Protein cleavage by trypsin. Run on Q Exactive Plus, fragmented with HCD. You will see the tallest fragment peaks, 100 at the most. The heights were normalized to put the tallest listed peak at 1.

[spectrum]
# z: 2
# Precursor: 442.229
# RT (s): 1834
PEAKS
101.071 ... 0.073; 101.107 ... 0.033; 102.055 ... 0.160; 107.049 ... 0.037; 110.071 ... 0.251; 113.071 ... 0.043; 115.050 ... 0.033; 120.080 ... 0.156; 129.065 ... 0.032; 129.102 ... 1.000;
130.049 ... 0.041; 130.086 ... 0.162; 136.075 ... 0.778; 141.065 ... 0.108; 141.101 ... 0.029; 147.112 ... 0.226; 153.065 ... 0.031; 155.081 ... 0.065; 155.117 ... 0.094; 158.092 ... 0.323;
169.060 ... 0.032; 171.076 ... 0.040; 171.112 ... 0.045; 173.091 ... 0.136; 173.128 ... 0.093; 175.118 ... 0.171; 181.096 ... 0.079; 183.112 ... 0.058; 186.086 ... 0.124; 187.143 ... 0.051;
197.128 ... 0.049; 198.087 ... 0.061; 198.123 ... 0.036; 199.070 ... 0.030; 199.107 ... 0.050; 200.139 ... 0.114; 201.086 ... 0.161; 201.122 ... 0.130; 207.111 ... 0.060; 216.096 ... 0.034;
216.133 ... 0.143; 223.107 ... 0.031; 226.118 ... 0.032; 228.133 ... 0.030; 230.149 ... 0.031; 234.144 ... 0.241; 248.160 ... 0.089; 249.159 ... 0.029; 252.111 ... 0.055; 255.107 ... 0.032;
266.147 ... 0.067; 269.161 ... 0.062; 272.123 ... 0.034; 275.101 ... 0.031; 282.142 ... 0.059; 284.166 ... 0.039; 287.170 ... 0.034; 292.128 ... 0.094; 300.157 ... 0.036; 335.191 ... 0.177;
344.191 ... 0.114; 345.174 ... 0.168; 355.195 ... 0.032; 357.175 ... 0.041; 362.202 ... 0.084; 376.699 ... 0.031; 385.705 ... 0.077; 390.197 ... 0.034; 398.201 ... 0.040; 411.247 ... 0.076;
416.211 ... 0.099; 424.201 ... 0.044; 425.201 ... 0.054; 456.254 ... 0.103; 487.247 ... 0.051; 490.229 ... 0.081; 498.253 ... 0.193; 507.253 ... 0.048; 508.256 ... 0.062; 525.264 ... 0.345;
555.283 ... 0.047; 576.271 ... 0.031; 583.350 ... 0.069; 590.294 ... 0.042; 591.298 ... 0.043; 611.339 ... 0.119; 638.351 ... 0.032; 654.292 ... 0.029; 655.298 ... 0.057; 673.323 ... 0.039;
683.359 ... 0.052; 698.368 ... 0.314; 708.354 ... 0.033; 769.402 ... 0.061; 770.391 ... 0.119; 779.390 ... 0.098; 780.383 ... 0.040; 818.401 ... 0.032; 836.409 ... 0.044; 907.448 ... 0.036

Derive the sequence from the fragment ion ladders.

Charge 2+ and m/z 442.229 put the neutral mass of the precursor at 882.443 Da.

From a start of water plus a proton (19.018), the y ions read from the C-terminal end:
y1 147.112: +128.094 = K
y2 248.160: +101.048 = T
y3 335.191: +87.031 = S
y4 498.253: +163.062 = Y
y5 611.339: +113.086 = L/I
y6 698.368: +87.029 = S
y7 769.402: +71.034 = A
Final y -> MH+: 114.05 = N

Matched peptide: NASLYSTK. Calculated mass: 882.445 Da. The ladders do not distinguish L from I.

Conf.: 99%
Identified fragments:
ion	m/z
K immonium	101.107
y1-18	129.102
y1-17	130.086
Y immonium	136.075
y1	147.112
a2	158.092
b2-17	169.060
b2	186.086
y2-18	230.149
y2	248.160
b3-18	255.107
y3	335.191
y4	498.253
y5	611.339
y6	698.368
y7	769.402